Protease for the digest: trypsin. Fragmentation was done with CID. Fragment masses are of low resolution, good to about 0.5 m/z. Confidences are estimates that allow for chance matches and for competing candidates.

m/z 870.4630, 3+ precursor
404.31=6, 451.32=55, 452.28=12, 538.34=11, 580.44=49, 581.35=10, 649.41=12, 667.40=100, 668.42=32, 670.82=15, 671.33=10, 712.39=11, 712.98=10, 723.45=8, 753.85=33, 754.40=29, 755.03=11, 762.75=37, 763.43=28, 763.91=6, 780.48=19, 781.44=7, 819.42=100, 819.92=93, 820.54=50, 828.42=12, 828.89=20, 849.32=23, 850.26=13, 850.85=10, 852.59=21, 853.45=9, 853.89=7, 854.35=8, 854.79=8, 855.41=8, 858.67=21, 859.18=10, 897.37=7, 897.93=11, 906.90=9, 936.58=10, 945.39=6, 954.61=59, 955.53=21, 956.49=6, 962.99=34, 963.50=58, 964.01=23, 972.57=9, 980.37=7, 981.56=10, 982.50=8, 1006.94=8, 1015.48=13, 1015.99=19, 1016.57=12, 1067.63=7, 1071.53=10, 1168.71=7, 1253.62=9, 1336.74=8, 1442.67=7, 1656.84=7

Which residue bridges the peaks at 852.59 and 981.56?
Here the gap is 128.97, a match for glutamate (E) with its residue mass of 129.04.

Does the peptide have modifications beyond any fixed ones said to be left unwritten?
Yes, as follows: a TMTpro tag on the N-terminus and a TMTpro tag on K19.

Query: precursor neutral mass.
2608.367 Da [(m/z − 1.00728) × 3].

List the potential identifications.
[+304.2071]-SLAFEEGSQSTTISSLSEK[+304.2071] (high)

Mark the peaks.
451.32  y1
452.28  y1 isotope
580.44  y2
581.35  y2 isotope
649.41  y3-H2O
667.40  y3
668.42  y3 isotope
670.82  b10++
712.39  b11-H2O++
723.45  b4
780.48  y4
781.44  y4 isotope
819.42  b13-H2O++
828.89  b13++
852.59  b5
853.45  b5 isotope
936.58  y6-H2O
954.61  y6
955.53  y6 isotope
962.99  b16-H2O++
981.56  b6
982.50  b6 isotope
1015.99  b17++
1067.63  y7
1168.71  y8
1253.62  b9

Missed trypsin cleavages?
Zero.

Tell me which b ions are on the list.
b4, b5, b6, b9, b10, b13 and b17.